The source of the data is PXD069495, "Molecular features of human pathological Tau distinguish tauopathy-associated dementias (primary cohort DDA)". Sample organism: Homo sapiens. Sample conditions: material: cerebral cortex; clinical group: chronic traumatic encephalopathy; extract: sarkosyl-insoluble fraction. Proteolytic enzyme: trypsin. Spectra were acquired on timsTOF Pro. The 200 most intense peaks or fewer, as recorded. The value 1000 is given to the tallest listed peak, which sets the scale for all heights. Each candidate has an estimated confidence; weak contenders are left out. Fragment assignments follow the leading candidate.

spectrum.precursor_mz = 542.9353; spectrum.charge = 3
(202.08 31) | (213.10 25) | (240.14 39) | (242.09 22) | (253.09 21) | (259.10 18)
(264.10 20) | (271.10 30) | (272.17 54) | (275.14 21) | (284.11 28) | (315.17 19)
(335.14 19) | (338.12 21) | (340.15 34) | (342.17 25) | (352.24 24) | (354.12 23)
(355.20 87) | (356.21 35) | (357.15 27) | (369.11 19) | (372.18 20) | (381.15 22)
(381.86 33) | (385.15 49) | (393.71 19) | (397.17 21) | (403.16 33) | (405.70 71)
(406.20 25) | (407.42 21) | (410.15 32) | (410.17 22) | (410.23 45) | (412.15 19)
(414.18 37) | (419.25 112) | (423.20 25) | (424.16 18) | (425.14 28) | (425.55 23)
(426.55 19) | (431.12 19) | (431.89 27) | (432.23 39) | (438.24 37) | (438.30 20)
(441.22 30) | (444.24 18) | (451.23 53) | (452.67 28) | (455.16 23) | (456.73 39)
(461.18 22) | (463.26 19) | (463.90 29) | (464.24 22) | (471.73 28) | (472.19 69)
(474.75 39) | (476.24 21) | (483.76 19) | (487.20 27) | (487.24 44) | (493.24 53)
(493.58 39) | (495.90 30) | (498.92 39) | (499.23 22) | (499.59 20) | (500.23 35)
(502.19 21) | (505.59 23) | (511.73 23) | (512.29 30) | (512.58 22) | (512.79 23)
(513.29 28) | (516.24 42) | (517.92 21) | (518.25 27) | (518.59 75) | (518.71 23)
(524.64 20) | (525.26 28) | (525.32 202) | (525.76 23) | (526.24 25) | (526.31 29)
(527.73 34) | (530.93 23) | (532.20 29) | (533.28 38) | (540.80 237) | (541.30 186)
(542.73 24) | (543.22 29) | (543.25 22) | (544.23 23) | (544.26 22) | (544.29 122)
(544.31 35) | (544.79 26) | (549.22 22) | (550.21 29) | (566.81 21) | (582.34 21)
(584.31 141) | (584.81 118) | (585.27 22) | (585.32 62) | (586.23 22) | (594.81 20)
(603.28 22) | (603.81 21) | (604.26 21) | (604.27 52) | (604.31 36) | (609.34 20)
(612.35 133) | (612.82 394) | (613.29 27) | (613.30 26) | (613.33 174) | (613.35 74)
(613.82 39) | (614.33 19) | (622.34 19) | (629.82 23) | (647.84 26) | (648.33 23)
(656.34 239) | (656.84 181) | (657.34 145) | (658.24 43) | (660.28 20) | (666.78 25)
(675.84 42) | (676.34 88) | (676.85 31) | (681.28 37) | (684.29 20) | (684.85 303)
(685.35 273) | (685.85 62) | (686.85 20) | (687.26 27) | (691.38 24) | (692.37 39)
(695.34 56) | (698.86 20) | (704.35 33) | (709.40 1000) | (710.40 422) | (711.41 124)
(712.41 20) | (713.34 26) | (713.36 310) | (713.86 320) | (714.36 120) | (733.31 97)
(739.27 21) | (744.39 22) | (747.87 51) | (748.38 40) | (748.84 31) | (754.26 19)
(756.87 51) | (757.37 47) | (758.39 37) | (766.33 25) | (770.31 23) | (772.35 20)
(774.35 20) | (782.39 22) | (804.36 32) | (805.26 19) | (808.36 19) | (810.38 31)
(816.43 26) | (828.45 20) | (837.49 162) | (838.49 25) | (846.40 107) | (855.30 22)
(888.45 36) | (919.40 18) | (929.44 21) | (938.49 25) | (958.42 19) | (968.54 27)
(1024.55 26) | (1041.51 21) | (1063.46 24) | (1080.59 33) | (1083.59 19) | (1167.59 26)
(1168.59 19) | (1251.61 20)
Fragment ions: 272.17 (y2 +PR) | 525.32 (y5 +GPV) | 612.35 (y6 +S) | 709.40 (y7 +P) | 355.20 (y7(2+)) | 837.49 (y8 +K) | 419.25 (y8(2+)) | 512.29 (y10(2+) +GE) | 1080.59 (y11 +G) | 540.80 (y11(2+)) | 584.31 (y12(2+) +S) | 612.82 (y13(2+) +G) | 656.34 (y14(2+) +S) | 684.85 (y15(2+) +G) | 713.36 (y16(2+) +G) | 756.87 (y17(2+) +S) | 202.08 (b3 +GGS) | 259.10 (b4 +G) | 403.16 (b6 +GS) | 691.38 (y7-H2O) | 692.37 (y7-NH3) | 603.81 (y13-H2O(2+)) | 604.31 (y13-NH3(2+)) | 675.84 (y15-H2O(2+)) | 676.34 (y15-NH3(2+)) | 704.35 (y16-H2O(2+)) | 747.87 (y17-H2O(2+)) | 385.15 (b6-H2O) | 586.23 (b9-H2O) | 315.17 (internal GEK) | 438.24 (internal PSGPV) | 512.79 (y10(2+) isotope) | 513.29 (y10(2+) 2nd isotope) | 541.30 (y11(2+) isotope) | 584.81 (y12(2+) isotope) | 585.32 (y12(2+) 2nd isotope) | 613.33 (y13(2+) isotope) | 656.84 (y14(2+) isotope) | 657.34 (y14(2+) 2nd isotope) | 676.85 (y15-NH3(2+) isotope) | 685.35 (y15(2+) isotope) | 685.85 (y15(2+) 2nd isotope) | 710.40 (y7 isotope) | 711.41 (y7 2nd isotope) | 712.41 (y7 3rd isotope) | 713.86 (y16(2+) isotope) | 714.36 (y16(2+) 2nd isotope) | 757.37 (y17(2+) isotope) | 838.49 (y8 isotope)
Hits:
1) GGSGGSGSGGEKPSGPVPR - 99%
Calculated monoisotopic mass: 1625.7758 Da; Precursor error: +5.1 ppm; Explained intensity: 59%; Backbone bonds with an ion: 13 of 18; Protein: Dystrophia myotonica WD repeat-containing protein (DMWD, Q09019); Location: 552-570; Taxon: Homo sapiens; Precursor neutral mass: 1625.784 Da; Order not shown by the fragments: G10-E11, G15-V17, P18-R19